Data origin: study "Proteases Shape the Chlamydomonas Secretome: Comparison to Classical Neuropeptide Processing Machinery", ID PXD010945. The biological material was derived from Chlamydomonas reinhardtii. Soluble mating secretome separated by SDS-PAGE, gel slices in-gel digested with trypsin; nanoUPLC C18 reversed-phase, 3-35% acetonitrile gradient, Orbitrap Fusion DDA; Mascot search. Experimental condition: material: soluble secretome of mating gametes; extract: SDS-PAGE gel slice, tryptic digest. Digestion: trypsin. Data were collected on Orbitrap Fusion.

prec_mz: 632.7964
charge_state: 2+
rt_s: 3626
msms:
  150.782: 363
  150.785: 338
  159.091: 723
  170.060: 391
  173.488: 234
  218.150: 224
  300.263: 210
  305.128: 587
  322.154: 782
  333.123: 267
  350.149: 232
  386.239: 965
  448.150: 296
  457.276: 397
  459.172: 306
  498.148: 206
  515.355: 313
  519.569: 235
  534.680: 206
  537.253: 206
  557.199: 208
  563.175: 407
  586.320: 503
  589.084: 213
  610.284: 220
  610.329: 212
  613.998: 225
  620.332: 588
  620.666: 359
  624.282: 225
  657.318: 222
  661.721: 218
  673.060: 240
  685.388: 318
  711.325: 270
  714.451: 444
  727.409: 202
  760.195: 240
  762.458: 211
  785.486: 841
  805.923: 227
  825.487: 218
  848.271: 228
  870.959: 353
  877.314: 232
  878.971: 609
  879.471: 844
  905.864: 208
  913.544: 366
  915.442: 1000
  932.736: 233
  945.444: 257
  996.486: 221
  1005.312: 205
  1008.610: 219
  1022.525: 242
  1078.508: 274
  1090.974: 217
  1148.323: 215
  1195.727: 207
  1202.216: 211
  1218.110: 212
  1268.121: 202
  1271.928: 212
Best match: WYDDVEAPAAK
Estimated confidence: high
Modifications: none
Calculated mass: 1263.5772 Da
Mass error: +0.9 ppm
Intensity explained: 28%
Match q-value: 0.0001
Neutral mass: 1263.578 Da
Peak identities:
imm W 159.091
y2+ 218.150
a2+ 322.154
b2+ 350.149
y4+ 386.239
y5+ 457.276
int DDVE 459.172
y6+ 586.320
precursor-NH3++ 624.282
y7+ 685.388
y9+ 915.442
y10+ 1078.508